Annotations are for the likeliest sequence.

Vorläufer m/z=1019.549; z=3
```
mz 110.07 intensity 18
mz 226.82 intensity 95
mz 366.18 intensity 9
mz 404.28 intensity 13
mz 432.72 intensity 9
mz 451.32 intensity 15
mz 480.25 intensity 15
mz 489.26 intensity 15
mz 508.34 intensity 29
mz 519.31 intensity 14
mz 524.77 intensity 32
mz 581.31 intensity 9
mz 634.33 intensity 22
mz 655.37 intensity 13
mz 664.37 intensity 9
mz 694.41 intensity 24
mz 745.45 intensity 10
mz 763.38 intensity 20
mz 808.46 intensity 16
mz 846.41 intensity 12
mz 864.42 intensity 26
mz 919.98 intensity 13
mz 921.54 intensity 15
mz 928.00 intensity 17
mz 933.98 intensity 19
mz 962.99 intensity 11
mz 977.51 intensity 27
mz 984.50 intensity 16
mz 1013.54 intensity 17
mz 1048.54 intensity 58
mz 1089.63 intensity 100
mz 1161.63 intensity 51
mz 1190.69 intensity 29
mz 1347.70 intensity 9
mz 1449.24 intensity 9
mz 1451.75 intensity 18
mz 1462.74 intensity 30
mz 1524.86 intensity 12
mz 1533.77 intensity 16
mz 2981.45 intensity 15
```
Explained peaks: 451.32 is y1+, 508.34 is y2+, 694.41 is y3+, 808.46 is y4+, 921.54 is y5+, 1089.63 is y7+, 1190.69 is y8+, 664.37 is y9++, 404.28 is b1+, 519.31 is b2+, 634.33 is b3+, 763.38 is b4+, 864.42 is b5+, 977.51 is b6+, 1048.54 is b7+, 1161.63 is b8+, 1347.70 is b9+, 1462.74 is b10+, 1533.77 is b11+, 933.98 is b14++, 984.50 is b15++, 655.37 is y9-H2O++, 846.41 is b5-H2O+, 1013.54 is precursor-H2O+++, 110.07 is Imm-H
Potential peptides:
1. (+304.21)-VDDETLALWDAPVHTPALNWGK(+304.21) (prob. 0.99)
Modifications: a TMTpro tag on the N-terminus and a TMTpro tag on K22; Molecular formula: C128[13C]14H216N30[15N]4O40; Theoretical neutral mass: 3055.6264 Da; Cleavages seen: 19 of 21; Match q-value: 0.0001; Residues the ladder does not order: P12-V13, P16-A17

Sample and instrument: The proteins were cleaved with trypsin. The instrument used was Orbitrap Fusion Lumos.